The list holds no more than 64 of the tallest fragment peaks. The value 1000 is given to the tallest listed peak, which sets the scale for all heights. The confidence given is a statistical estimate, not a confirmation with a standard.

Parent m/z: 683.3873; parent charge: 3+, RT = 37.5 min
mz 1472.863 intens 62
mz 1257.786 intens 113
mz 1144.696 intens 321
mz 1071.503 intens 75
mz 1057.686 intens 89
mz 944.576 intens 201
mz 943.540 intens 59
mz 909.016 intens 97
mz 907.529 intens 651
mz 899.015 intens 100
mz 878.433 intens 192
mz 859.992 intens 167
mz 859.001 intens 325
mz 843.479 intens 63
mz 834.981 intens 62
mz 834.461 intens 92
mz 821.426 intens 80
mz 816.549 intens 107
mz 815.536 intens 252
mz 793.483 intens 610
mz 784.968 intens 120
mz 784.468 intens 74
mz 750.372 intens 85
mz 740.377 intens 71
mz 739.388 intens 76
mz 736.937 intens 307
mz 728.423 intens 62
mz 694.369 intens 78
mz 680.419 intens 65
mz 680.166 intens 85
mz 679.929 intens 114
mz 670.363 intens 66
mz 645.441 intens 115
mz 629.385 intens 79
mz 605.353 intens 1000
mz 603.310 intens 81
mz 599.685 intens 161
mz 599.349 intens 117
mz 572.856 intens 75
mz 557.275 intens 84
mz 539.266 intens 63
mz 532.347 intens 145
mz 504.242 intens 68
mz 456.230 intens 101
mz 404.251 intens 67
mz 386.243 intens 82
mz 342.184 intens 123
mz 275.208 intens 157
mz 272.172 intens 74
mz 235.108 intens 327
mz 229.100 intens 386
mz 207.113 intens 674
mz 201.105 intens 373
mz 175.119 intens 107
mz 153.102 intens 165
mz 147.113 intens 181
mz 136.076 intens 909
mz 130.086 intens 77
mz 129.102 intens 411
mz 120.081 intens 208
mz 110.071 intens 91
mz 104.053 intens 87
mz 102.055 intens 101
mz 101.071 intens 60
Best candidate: YAPMLNTLSLEGLLKEKK, probability 99%
Modifications: none; Calculated monoisotopic mass: 2047.1387 Da; Intensity explained: 77%; Backbone bonds with an ion: 14 of 17; Protein match: Tetratricopeptide TPR_2 repeat protein (Amuc_0544, B2UP12); Residues whose order the peaks leave open: Y1-A2, S9-L10, G12-L13
Matched peaks: y1 = 147.11, y2 = 275.21, y3 = 404.25, y4 = 532.35, y5 = 645.44, y7 = 815.54, y8 = 944.58, y10 = 1144.70, y10++ = 572.86, y11 = 1257.79, y11++ = 629.39, y12++ = 679.93, y13 = 1472.86, y13++ = 736.94, y14++ = 793.48, y15++ = 859.00, y16++ = 907.53, y16+++ = 605.35, b2 = 235.11, y1-H2O = 129.10, y1-NH3 = 130.09, y3-H2O = 386.24, y13-NH3++ = 728.42, y14-H2O++ = 784.47, y14-NH3++ = 784.97, y16-NH3++ = 899.02, a2 = 207.11, internal PM-CO = 201.11, internal PM = 229.10, internal PML = 342.18, internal PMLN = 456.23, internal PMLNT = 557.28, internal PMLNTL = 670.36, imm E = 102.06, imm M = 104.05, imm Y = 136.08

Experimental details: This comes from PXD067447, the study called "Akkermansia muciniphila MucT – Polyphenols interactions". Sample origin: Akkermansia muciniphila ATCC BAA-835. Sample conditions: strain: MucT (ATCC BAA-835); material: cells; medium: basal medium; treatment: vehicle control; time: 12 h. Proteolytic enzyme: trypsin. Mass spectrometer: Orbitrap Exploris 480. Fragmentation method: HCD.